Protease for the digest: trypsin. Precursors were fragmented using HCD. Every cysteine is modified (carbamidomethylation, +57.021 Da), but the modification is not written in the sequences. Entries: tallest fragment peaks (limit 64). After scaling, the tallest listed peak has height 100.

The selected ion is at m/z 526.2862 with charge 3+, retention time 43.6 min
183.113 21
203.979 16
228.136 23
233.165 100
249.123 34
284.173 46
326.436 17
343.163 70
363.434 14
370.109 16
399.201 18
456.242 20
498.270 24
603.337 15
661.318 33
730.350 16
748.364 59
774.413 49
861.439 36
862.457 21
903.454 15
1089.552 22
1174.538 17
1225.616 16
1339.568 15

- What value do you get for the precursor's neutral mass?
  A neutral mass of 1575.837 Da follows from (m/z − 1.00728) × 3.

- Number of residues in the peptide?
  Its length is 13 residues.

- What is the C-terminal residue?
  That is lysine (K).

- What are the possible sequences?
  FILNDLLSYVDHK [99%]

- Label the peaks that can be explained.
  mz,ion
228.136,int LN
233.165,a2+
284.173,y2+
343.163,int LND
399.201,y3+
498.270,y4+
661.318,y5+
730.350,y6-H2O+
748.364,y6+
861.439,y7+
1089.552,y9+